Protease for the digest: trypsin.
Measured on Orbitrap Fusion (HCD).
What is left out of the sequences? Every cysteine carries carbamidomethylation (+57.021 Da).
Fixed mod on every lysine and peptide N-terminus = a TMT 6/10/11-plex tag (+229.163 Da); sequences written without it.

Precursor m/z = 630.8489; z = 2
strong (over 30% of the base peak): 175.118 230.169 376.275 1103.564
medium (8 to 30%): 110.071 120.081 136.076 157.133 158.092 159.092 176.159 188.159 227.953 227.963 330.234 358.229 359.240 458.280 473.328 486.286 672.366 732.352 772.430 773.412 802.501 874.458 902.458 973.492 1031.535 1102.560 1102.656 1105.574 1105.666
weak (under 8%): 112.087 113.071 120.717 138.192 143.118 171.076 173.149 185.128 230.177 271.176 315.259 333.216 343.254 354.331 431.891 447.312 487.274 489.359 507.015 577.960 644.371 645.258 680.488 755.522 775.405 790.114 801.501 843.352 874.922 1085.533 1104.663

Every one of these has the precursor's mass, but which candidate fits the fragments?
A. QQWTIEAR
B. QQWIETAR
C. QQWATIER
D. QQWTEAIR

D. The b and y ions that match come to 6 for A, 5 for B, 5 for C and 9 for D.

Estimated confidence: 0.99
Fragment matches: 112.087 imm. R-NH3 | 158.092 y1-NH3 | 159.092 imm. W | 175.118 y1 | 230.169 whole tag | 271.176 y2-NH3 | 330.234 a1 | 358.229 b1 | 359.240 y3 | 486.286 b2 | 644.371 a3 | 672.366 b3 | 773.412 b4 | 775.405 y6 | 874.458 a5 | 902.458 b5 | 973.492 b6